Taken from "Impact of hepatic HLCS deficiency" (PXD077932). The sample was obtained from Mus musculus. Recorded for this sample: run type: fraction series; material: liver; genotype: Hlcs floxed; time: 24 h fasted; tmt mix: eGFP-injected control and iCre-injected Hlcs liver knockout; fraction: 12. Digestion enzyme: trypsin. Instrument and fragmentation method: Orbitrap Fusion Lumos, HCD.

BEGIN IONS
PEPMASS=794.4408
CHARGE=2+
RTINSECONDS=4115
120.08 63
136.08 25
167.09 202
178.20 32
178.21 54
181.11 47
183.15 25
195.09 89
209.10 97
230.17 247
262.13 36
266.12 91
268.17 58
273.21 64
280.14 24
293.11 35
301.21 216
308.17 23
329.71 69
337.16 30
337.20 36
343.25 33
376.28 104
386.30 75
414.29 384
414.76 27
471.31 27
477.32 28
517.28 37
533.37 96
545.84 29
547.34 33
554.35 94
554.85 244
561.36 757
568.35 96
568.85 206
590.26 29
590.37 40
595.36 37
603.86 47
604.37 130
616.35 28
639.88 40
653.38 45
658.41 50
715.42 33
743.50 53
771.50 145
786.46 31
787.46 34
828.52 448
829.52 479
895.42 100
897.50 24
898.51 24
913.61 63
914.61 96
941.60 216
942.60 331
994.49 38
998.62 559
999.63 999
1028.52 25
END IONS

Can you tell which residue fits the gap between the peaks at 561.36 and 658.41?
Subtraction gives 97.05, which matches the residue mass of proline (P) (97.05).

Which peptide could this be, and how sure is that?
(+229.16)-ALFPLGLGHAAEY (prob. 99%)

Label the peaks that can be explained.
y5 at 590.26, b1 at 301.21, b2 at 414.29, b3 at 561.36, b4 at 658.41, b5 at 771.50, b6 at 828.52, b7 at 941.60, b8 at 998.62, b9++ at 568.35, b10++ at 603.86, y2-H2O at 293.11, a1 at 273.21, a2 at 386.30, a3 at 533.37, a5 at 743.50, a7 at 913.61, int GH-CO at 167.09, int HA-CO at 181.11, int GH at 195.09, int HA at 209.10, int GHA at 266.12, int PLG at 268.17, int HAA at 280.14, int LGH at 308.17, int GHAA at 337.16, imm F at 120.08, imm Y at 136.08, cleaved tag at 230.17, b6 13C at 829.52

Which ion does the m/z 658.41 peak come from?
m/z 658.41 is assigned as b4, that is, the first 4 residues (ALFP), charge 1+.

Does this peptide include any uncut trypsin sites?
Zero missed sites.

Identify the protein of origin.
Ubiquinone biosynthesis monooxygenase COQ6, mitochondrial (Coq6, Q8R1S0), residues 352 to 364.

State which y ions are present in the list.
y5.